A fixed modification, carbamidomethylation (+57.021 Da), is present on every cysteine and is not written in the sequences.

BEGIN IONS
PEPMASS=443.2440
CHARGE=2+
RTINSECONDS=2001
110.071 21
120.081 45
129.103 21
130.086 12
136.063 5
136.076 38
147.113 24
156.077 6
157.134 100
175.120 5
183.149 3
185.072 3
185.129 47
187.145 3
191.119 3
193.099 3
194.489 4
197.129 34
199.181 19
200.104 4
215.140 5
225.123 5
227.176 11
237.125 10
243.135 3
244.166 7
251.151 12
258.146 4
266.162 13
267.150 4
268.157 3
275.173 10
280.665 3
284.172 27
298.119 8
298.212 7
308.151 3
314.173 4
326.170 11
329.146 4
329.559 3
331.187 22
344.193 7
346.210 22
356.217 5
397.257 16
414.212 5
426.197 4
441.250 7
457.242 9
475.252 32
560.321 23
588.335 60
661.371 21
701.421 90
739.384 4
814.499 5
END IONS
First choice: [Gln->pyro-Glu]-QLTYIHK (confidence 98%)
Mods: cyclisation to pyroglutamate on the N-terminus; Calculated mass: 884.4756 Da; Bond coverage: 5 of 6; Protein: Peroxisomal carnitine O-octanoyltransferase (Crot, Q9DC50); Species: Mus musculus
Assigned peaks: immonium Y = 136.076, a(2) = 197.129, y(2) = 284.172, y(1) = 147.113, y(4) = 560.321, y(5) 2+ = 331.187, immonium H = 110.071, y(5) = 661.371, y(1)-H2O = 129.103, y(3) = 397.257, y(2)-H2O = 266.162, y(1)-NH3 = 130.086, b(3) = 326.170, b(2) = 225.123, internal YIH = 414.212, b(6) = 739.384, y(2)-NH3 = 267.150, y(4) 2+ = 280.665
Likely also present: ALLLEAQK, charge 2, m/z 443.28; its peaks: b(2) = 185.129, y(2) = 275.173, b(3) = 298.212, y(3) = 346.210, y(4) = 475.252, y(5) = 588.335, y(6) = 701.421

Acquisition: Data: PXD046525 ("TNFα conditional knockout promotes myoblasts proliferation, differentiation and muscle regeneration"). organism=Mus musculus. Conditions of this sample: material: primary myoblasts; genotype: floxed control (Tnf flox); time: 2 days differentiation; extract: cytoplasmic protein fraction. Proteins were digested with trypsin. Acquired on Orbitrap Exploris 480 with HCD.